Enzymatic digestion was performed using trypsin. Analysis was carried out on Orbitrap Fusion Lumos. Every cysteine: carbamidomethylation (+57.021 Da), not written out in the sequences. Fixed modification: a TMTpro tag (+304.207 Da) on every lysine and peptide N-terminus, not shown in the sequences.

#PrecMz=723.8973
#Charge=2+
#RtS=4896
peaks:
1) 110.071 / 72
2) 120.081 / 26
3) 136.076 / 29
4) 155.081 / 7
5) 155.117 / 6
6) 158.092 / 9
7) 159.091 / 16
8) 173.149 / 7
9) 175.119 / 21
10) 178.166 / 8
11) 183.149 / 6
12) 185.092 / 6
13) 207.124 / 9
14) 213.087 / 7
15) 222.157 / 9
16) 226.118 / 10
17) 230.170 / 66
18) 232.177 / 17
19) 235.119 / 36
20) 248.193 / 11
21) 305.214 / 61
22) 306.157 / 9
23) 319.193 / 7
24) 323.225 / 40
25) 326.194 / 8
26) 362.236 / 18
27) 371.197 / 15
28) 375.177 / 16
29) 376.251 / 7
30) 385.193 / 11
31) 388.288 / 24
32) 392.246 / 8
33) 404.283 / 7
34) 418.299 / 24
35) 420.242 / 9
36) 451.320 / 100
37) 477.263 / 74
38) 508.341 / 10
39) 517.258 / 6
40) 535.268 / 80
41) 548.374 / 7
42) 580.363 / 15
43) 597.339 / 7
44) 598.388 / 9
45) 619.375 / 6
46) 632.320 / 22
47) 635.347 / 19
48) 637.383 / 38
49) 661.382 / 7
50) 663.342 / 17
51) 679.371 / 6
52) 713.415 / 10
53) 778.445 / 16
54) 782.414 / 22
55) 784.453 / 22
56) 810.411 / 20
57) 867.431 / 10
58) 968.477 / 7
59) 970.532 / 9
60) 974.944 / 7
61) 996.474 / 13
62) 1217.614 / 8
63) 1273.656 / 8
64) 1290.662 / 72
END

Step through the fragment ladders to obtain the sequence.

The precursor, m/z 723.8973 with charge state 2+, has neutral mass 1445.780 Da.

Series: y; read from: C-terminus; start: water plus a proton (19.018):
y1 451.320: +432.302 = K(+304.21)
y2 580.363: +129.043 = E
y3 637.383: +57.020 = G
y4 784.453: +147.070 = F
y5 970.532: +186.079 = W
Final y -> MH+: 476.26 = a gap, perhaps D + G, after taking off the terminal +304.21

b ions, from the N-terminus, starting at a proton (1.007):
b1 362.236: +361.229 = G with the terminal +304.21
b2 477.263: +115.027 = D
b3 663.342: +186.079 = W
b4 810.411: +147.069 = F
b5 867.431: +57.020 = G
b6 996.474: +129.043 = E
Step from the final b ion to the whole peptide (MH+ - H2O): 432.30 = K(+304.21)

Matched peptide: GDWFGEK. Calculated mass: 1445.780 Da.

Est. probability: 99%
Peak labels: 451.320 -> y1, 580.363 -> y2, 637.383 -> y3, 784.453 -> y4, 970.532 -> y5, 362.236 -> b1, 477.263 -> b2, 663.342 -> b3, 810.411 -> b4, 867.431 -> b5, 996.474 -> b6, 619.375 -> y3-H2O, 635.347 -> a3, 782.414 -> a4, 968.477 -> a6, 120.081 -> imm(F), 159.091 -> imm(W), 305.214 -> cleaved tag